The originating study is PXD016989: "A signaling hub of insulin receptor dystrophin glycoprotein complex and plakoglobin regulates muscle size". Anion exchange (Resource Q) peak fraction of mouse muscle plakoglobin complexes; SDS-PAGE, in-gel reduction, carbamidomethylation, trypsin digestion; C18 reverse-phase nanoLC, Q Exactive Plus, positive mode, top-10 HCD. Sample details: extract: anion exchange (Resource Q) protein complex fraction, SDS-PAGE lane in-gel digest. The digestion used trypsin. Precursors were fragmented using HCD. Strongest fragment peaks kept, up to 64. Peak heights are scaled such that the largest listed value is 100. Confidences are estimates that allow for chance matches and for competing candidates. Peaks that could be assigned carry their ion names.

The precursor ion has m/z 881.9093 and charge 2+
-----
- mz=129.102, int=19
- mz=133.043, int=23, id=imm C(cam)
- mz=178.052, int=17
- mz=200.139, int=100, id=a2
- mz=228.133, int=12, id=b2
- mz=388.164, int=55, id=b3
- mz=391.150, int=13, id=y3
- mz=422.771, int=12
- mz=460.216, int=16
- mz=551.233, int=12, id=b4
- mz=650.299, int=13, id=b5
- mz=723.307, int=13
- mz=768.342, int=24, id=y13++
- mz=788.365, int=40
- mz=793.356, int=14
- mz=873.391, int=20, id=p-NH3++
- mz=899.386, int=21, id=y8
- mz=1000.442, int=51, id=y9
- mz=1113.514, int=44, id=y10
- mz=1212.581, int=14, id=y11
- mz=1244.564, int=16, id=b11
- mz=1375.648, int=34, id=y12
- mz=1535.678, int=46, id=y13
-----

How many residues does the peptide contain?
The peptide has 15 residues.

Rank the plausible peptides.
NIC[+57.0215]YVITHGDAKDQE
ID confidence: 99%

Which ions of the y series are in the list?
y3, y8, y9, y10, y11, y12 and y13.

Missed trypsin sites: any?
1, on the C-terminal side of K12.

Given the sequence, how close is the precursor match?
Error in ppm: +2.7 (calculated m/z 881.9069).